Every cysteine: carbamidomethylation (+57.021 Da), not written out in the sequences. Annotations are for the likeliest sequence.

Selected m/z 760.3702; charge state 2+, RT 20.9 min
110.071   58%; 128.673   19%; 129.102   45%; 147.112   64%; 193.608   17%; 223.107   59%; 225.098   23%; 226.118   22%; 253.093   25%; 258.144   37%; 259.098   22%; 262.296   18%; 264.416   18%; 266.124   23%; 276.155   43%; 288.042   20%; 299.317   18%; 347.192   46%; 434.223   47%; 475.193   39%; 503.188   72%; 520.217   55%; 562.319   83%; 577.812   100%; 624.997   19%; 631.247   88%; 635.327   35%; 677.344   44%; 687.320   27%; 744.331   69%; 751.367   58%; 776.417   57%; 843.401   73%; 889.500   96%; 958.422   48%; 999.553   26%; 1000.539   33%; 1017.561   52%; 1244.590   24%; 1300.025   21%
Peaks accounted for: y1 (147.112), y2 (276.155), y3 (347.192), y4 (434.223), y5 (562.319), y6 (677.344), y7 (776.417), y8 (889.500), y9 (1017.561), y10²⁺ (577.812), y11²⁺ (635.327), b4 (503.188), b5 (631.247), b6 (744.331), b7 (843.401), b8 (958.422), b11 (1244.590), b12²⁺ (687.320), y1-H2O (129.102), y2-H2O (258.144), y9-H2O (999.553), y9-NH3 (1000.539), a2 (223.107), a4 (475.193), parent-H2O²⁺ (751.367), internal-DH-CO (225.098), internal-DH (253.093), internal-HQ (266.124), imm. H (110.071)
Top hit: SYDHQLVDKSAEK, firm
PTMs: none; Molecular formula: C65H102N18O24; Theoretical neutral mass: 1518.7314 Da; Cleavages seen: 11 of 12; Protein match: Small ribosomal subunit protein uS10 (rpsJ, A0A0H5B636); Species: Prevotella intermedia; Observed mass: 1518.726 Da

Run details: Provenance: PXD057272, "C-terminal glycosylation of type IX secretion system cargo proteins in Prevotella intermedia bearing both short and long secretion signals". Biological source: Prevotella intermedia ATCC 25611 = DSM 20706. Experimental condition: strain: ATCC 25611; medium: brain-heart infusion and tryptic soy broth with hemin, vitamin K and cysteine; time: 24 h growth. Peptides were generated by digestion with trypsin. Acquisition was done on Orbitrap Fusion Lumos.